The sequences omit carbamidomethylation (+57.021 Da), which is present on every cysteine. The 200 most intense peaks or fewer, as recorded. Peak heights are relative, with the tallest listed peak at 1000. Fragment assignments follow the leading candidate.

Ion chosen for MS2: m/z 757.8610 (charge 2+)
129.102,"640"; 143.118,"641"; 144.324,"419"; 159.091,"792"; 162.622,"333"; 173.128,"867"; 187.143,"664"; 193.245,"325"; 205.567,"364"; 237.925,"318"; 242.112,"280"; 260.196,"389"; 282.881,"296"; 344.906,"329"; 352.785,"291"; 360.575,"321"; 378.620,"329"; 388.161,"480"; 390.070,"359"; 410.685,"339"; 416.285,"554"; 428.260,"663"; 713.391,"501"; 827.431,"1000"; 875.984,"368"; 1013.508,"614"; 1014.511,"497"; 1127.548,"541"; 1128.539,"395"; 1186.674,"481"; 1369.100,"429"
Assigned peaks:
y4: 428.26
y7 +AVD: 713.39
y8 +N: 827.43
y9 +W: 1013.51
y10 +N: 1127.55
b3 +NSW: 388.16
immonium W: 159.09
y9 iso1: 1014.51
Leading candidate: NSWNWNAVDVGPR
Estimated confidence: probable
Competing matches: nothing close
PTMs: none; Formula: C67H95N21O20; Calculated mass: 1513.7062 Da; Precursor error: +0.8 ppm; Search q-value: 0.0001; Protein match: Alpha-L-fucosidase (FUCA2, A0A671WFC5); Protein's organism: Sparus aurata; Measured neutral mass: 1513.707 Da; Order not fixed by the main ion series: N1-W3, A7-D9, V10-R13

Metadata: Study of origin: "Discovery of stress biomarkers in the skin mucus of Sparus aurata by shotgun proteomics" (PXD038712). The sample was taken from Sparus aurata. Digestion was done with trypsin. Acquisition was done on Q Exactive.